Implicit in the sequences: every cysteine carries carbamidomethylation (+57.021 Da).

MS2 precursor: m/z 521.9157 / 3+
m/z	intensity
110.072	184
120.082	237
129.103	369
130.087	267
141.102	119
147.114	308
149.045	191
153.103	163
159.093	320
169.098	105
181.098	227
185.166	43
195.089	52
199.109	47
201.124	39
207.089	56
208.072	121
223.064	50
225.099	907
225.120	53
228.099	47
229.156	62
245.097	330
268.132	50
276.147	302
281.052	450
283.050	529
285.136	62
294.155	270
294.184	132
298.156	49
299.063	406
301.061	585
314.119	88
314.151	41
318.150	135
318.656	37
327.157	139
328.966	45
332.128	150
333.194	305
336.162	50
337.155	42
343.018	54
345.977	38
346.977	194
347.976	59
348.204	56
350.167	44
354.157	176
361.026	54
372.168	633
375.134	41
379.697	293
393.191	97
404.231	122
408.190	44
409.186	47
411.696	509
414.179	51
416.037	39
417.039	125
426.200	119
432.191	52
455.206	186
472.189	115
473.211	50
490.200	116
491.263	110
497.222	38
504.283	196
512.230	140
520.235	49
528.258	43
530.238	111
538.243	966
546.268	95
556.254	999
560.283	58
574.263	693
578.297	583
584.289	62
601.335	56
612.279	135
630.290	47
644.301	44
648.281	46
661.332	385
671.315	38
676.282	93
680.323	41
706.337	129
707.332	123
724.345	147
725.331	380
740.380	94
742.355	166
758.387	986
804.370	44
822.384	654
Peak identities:
- 110.072: imm. H
- 120.082: imm. F
- 129.103: y1-H2O
- 130.087: y1-NH3
- 141.102: internal PA-CO
- 147.114: y1
- 159.093: imm. W
- 169.098: internal PA
- 181.098: internal TP-H2O
- 199.109: internal TP
- 207.089: b2-H2O
- 225.099: b2
- 245.097: internal PM(ox)
- 285.136: internal HF
- 314.119: internal PM(ox)S-H2O
- 327.157: b6-H2O 2+
- 332.128: internal PM(ox)S
- 333.194: y2
- 336.162: b6 2+
- 354.157: b3-H2O
- 372.168: b3
- 379.697: y7-CH4SO 2+
- 404.231: y3
- 411.696: y7 2+
- 432.191: internal SSAW
- 455.206: b4-H2O
- 473.211: b4
- 490.200: internal PM(ox)SSA
- 491.263: y4
- 546.268: y10 2+
- 556.254: b5-H2O
- 560.283: y5-H2O
- 574.263: b5
- 578.297: y5
- 661.332: y6-CH4SO
- 671.315: b6
- 676.282: internal PM(ox)SSAW
- 724.345: b7-H2O
- 725.331: y6
- 742.355: b7
- 758.387: y7-CH4SO
- 804.370: y7-H2O
- 822.384: y7
Call: SHFTTPAPM(ox)SSAWK
Reliability: very high
Molecular formula: C70H102N18O21S
Mass error: +4.2 ppm
Intensity explained: 62%
Bonds covered: 12 of 13
From protein: Myb-related protein B (MYBL2, P10244)
Species: Homo sapiens
Precursor neutral mass: 1562.725 Da

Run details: The sample was sourced from Homo sapiens. The sample was digested using trypsin. Peptides were fragmented with HCD.